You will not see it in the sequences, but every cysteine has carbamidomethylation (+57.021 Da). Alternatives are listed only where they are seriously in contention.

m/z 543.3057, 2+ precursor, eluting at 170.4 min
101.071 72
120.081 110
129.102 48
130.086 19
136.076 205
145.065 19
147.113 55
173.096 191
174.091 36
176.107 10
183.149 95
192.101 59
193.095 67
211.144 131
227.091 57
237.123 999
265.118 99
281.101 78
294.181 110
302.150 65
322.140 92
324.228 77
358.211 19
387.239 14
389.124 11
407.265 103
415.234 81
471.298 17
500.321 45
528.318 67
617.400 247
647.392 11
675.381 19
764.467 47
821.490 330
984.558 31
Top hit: TYGFPIIFK 99%
Modifications: none
Elemental formula: C56H80N10O12
Monoisotopic mass: 1084.5957 Da
Protein's organism: Homo sapiens
Observed mass: 1084.597 Da
Assigned peaks:
- y1, 147.11
- y2, 294.18
- y3, 407.27
- y5, 617.40
- y6, 764.47
- y7, 821.49
- y8, 984.56
- b2, 265.12
- b3, 322.14
- y1-H2O, 129.10
- y1-NH3, 130.09
- a2, 237.12
- internal-PI-CO, 183.15
- internal-PI, 211.14
- internal-GFP, 302.15
- internal-PII, 324.23
- internal-FPI, 358.21
- internal-GFPI, 415.23
- internal-FPII, 471.30
- imm. F, 120.08
- imm. Y, 136.08

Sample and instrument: Taxonomy: Homo sapiens. Recorded for this sample: method: Q Exactive, LC-MS/MS. How were the ions fragmented? By HCD.